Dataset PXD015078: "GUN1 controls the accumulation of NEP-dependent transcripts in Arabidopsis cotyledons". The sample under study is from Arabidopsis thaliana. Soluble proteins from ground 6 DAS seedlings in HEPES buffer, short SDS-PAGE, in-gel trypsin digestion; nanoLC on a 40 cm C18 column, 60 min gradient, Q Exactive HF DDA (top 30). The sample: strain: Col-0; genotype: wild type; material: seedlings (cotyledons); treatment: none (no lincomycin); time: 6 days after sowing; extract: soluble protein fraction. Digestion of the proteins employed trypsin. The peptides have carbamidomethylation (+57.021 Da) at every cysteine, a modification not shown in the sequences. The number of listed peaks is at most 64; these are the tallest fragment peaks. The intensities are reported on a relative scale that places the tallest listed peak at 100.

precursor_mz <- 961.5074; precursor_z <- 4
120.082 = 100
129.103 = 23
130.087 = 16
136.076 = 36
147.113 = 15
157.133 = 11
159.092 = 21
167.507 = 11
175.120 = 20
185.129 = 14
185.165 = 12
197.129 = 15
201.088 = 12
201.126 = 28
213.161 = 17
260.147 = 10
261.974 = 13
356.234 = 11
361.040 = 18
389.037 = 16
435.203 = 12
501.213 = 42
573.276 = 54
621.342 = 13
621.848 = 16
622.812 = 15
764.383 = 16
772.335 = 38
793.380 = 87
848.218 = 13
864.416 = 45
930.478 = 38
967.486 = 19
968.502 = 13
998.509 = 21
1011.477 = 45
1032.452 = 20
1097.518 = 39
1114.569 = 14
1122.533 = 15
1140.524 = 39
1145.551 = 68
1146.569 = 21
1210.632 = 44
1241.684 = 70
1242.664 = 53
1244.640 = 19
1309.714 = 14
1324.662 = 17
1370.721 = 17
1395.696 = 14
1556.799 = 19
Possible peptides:
#1 RPASNMDPYIVTSLLAETTLLWEPTLEAEALAAQK: probable, 90%
Chemical formula: C172H276N42O55S
Calculated mass: 3841.9812 Da
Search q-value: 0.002
Neutral mass: 3842.000 Da
Order not fixed by the main ion series: R1-D7, T12-L21, P24-L26, E27-Q34
Annotation: y1-H2O = 129.103, y1-NH3 = 130.087, imm Y = 136.076, y1 = 147.113, imm W = 159.092, b8++ = 435.203, int PASNM = 501.213, b10++ = 573.276, y12++ = 621.342, y12++ iso1 = 621.848, b11++ = 622.812, b14-H2O++ = 764.383, b7 = 772.335, y9 = 930.478, b9 = 1032.452, b10 = 1145.551, y12 = 1241.684, y13 = 1370.721, y14 = 1556.799